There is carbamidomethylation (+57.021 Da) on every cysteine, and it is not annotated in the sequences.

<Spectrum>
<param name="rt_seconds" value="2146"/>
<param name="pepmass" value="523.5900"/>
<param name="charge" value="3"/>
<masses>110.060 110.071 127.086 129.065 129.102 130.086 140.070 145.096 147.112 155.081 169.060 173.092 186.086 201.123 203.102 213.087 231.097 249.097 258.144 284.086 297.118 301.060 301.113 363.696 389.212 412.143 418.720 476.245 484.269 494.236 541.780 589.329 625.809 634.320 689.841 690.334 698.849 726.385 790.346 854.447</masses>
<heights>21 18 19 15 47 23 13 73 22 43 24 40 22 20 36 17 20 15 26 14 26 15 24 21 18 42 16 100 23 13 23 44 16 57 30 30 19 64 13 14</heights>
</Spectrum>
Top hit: ATEGQDLQHISNQK
ID confidence: 99%
Other candidates: nothing close
PTMs: none; Theoretical neutral mass: 1567.7590 Da; Bond coverage: 10 of 13; Organism: Homo sapiens; Precursor neutral mass: 1567.748 Da; Order taken from the database: A1-T2, G4-Q5, N12-Q13
Peak annotations:
147.112: y1
389.212: y3
476.245: y4
589.329: y5
726.385: y6
363.696: y6(2+)
854.447: y7
484.269: y8(2+)
541.780: y9(2+)
634.320: y11(2+)
698.849: y12(2+)
173.092: b2
129.102: y1-H2O
130.086: y1-NH3
258.144: y2-NH3
418.720: y7-H2O(2+)
625.809: y11-NH3(2+)
689.841: y12-H2O(2+)
690.334: y12-NH3(2+)
155.081: b2-H2O
145.096: a2
186.086: int GQ
201.123: int IS
203.102: int TE-CO
213.087: int TE-H2O
231.097: int TE
301.113: int GQD
494.236: int DLQH
110.071: imm. H

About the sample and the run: Source species: Homo sapiens. Precursors were fragmented using HCD.